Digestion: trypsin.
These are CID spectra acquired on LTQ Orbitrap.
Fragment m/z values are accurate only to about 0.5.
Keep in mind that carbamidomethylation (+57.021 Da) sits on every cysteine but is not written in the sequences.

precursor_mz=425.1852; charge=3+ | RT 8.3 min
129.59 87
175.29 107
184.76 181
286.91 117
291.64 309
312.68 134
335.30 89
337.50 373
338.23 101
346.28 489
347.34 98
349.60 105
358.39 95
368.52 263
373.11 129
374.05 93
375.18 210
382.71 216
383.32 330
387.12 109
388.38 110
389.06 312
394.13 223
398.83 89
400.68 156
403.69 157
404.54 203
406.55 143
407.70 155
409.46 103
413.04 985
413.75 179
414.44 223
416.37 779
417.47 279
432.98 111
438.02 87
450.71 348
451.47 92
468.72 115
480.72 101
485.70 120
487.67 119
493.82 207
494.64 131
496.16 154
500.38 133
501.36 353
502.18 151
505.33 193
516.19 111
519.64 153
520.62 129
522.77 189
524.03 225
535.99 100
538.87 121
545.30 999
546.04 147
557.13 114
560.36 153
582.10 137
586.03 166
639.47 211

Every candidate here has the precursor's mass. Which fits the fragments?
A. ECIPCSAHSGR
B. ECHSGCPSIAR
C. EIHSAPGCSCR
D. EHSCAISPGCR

C. The b and y ion matches total 2 for A, 2 for B, 9 for C and 3 for D.

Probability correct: 95%
Matched peaks: y1 at 175.29 | y4 2+ at 291.64 | y2 at 335.30 | y9 2+ at 516.19 | y4 at 582.10